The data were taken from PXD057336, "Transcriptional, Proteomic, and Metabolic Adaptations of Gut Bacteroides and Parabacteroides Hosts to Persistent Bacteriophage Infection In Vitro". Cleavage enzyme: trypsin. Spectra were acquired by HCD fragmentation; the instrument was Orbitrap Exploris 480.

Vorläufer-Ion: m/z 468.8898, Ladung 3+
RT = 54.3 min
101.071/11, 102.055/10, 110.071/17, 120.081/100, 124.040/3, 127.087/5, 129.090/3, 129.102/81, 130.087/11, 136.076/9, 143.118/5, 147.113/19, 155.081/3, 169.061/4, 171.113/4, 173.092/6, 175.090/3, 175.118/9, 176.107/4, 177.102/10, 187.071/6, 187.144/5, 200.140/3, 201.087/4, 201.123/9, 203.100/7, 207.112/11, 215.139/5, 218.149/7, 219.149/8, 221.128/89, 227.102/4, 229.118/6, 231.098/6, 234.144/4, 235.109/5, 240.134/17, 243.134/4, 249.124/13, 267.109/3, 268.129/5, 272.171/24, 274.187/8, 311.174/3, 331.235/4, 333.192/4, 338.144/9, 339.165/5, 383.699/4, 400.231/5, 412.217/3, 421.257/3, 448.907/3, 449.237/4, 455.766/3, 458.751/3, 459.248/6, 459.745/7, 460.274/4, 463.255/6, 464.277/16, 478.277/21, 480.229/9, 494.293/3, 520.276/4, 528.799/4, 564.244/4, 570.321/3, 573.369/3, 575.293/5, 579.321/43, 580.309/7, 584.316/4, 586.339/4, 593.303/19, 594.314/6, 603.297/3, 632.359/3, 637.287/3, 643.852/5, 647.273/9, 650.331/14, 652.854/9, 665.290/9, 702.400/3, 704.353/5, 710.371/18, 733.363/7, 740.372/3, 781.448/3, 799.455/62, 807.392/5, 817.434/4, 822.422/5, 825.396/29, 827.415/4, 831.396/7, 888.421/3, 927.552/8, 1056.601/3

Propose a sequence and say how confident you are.
AEHPETFDGFVR (secure, 99%)

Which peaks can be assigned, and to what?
{"immonium E": 102.055, "immonium H": 110.071, "immonium F": 120.081, "a2": 173.092, "y1": 175.118, "b2": 201.087, "y2": 274.187, "b3": 338.144, "y3": 421.257, "y4": 478.277, "b5": 564.244, "y5-H2O": 575.293, "y5": 593.303, "b6-H2O": 647.273, "b6": 665.290, "y6": 740.372}
Probably mixed in: TFTEKPELELAK [z=3] - y1 147.113, y2 218.149, b2 249.124, y3 331.235, y4 460.274, y6 702.400, y7 799.455, y8 927.552